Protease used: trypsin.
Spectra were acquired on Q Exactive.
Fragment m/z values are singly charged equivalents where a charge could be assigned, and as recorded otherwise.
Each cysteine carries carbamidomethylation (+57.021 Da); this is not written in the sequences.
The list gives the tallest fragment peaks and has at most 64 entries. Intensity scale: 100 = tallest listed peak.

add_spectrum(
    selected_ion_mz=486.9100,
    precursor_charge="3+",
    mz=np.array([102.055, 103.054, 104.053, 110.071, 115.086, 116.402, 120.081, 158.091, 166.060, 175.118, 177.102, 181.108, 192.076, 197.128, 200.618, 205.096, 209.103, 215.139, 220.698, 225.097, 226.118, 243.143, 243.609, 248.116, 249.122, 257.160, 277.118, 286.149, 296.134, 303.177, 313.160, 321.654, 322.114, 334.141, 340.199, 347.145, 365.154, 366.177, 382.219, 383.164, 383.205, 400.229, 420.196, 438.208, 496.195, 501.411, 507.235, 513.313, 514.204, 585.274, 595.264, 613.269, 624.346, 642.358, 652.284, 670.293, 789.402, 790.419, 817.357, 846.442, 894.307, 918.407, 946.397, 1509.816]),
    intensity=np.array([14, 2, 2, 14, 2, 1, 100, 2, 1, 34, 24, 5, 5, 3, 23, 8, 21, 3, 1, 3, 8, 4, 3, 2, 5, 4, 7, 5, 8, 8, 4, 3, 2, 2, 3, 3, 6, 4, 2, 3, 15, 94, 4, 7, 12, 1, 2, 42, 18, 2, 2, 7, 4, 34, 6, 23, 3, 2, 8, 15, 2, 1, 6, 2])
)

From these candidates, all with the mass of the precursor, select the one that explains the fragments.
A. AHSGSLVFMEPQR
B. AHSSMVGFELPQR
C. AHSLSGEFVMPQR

It's B: AHSSMVGFELPQR.

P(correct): 99%
Peak identities: y1 +R = 175.118 | y2 +Q = 303.177 | y3 +P = 400.229 | y3^2+ = 200.618 | y4 +L = 513.313 | y4^2+ = 257.160 | y5 +E = 642.358 | y7 +GF = 846.442 | b2 +AH = 209.103 | b3 +S = 296.134 | b4 +S = 383.164 | b5 +M = 514.204 | b6 +V = 613.269 | b7 +G = 670.293 | b8 +F = 817.357 | b9 +E = 946.397 | y1-17 = 158.091 | y2-17 = 286.149 | y3-18 = 382.219 | y3-17 = 383.205 | y5-18 = 624.346 | b4-18 = 365.154 | b5-18 = 496.195 | b6-18 = 595.264 | b7-18 = 652.284 | a2 = 181.108 | a9 = 918.407 | internal GF-28 = 177.102 | internal GF = 205.096 | internal HS = 225.097 | internal PQ = 226.118 | internal FE-28 = 249.122 | internal FE = 277.118 | Imm-E = 102.055 | Imm-M = 104.053 | Imm-H = 110.071 | Imm-F = 120.081